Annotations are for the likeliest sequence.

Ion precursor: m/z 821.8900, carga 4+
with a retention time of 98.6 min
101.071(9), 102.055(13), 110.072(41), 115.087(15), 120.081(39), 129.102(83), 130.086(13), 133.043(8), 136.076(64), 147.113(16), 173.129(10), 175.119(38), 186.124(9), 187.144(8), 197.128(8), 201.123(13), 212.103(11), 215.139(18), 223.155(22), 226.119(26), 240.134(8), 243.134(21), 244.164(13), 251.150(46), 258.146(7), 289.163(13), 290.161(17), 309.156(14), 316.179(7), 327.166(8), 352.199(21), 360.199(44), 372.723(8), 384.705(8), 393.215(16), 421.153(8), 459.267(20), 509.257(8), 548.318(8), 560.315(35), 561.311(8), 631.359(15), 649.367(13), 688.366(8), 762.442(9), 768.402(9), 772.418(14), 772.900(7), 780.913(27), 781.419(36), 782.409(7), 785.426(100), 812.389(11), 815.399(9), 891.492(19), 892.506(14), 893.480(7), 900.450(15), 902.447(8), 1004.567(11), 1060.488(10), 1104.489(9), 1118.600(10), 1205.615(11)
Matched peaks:
y7: 785.426
imm Y: 136.076
b2: 251.150
y3: 360.199
imm H: 110.072
y1: 175.119
y5: 560.315
PQ internal: 226.119
a2: 223.155
b3: 352.199
LE internal: 243.134
y4: 459.267
b8: 891.492
LT internal: 215.139
y7²⁺: 393.215
y8: 900.450
b6-H2O: 631.359
PQT-H2O internal: 309.156
imm E: 102.055
VT internal: 201.123
b6: 649.367
y2: 289.163
b9: 1004.567
VT-CO internal: 173.129
y9: 1060.488
imm Q: 101.071
GK internal: 186.124
y7-NH3: 768.402
b7: 762.442
y6: 688.366
b5: 548.318
LT-CO internal: 187.144
b7-H2O²⁺: 372.723
imm C(cam): 133.043
PV internal: 197.128
y7-NH3²⁺: 384.705
PQT internal: 327.166
PC[+57.0215]Y internal: 421.153
b6-H2O²⁺: 316.179
Candidate: HLTPVTLELGGKN[+0.9840]PC[+57.0215]YVDDNC[+57.0215]DPQTVANR
Estimated confidence: 50%
Runners-up: HLTPVTLELGGKNPC[+57.0215]YVDDN[+0.9840]C[+57.0215]DPQTVANR (confidence 30%); HLTPVTLELGGKNPC[+57.0215]YVDDNC[+57.0215]DPQTVANR selected as M+1 (confidence 15%)

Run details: The sample comes from Homo sapiens. The sample: material: peripheral blood mononuclear cells; treatment: inflammatory stimulation; extract: cytoplasmic protein fraction; method: Q Exactive, shotgun LC-MS/MS. Proteins were subjected to digestion with trypsin. Precursor fragmentation: HCD.